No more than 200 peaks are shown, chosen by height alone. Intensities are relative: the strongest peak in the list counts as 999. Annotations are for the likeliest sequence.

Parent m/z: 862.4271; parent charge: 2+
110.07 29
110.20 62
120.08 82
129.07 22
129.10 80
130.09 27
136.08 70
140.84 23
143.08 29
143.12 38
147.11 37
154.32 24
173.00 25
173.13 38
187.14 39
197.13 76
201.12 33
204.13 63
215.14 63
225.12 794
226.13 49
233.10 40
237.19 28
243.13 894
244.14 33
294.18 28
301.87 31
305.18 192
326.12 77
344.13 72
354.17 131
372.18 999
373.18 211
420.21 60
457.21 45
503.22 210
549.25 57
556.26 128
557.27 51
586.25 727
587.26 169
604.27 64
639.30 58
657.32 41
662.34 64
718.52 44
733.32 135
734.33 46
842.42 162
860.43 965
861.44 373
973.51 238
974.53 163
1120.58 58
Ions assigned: b3 = 372.18 | y8 = 860.43 | b2 = 243.13 | b2-H2O = 225.12 | b5-H2O = 586.25 | y8 13C = 861.44 | y9 = 973.51 | b3 13C = 373.18 | b4 = 503.22 | y3 = 305.18 | b5-H2O 13C = 587.26 | y8-H2O = 842.42 | b6-H2O = 733.32 | b3-H2O = 354.17 | internal PTIED = 556.26 | Imm-F = 120.08 | y1-H2O = 129.10 | y6 = 662.34 | y2 = 204.13 | a2 = 215.14 | y4 = 420.21 | y10 = 1120.58 | y5 = 549.25 | internal PTIED 13C = 557.27 | b2-H2O 13C = 226.13 | b6-H2O 13C = 734.33 | internal MT = 233.10 | y1 = 147.11 | b2 13C = 244.14 | y1-NH3 = 130.09
Candidate: (+42.01)-SLEMTFIPTIEDTGK
Estimated probability: 99%
Error: +0.6 ppm
Bonds covered: 12 of 14
Protein: Vascular cell adhesion protein 1 (VCAM1, P19320)
Protein positions: 465-479
Organism: Homo sapiens
Order taken from the database: S1-L2, P8-T9

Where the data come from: The origin of the sample is Homo sapiens. Enzymatic digestion was performed using trypsin. The fragments were produced by HCD.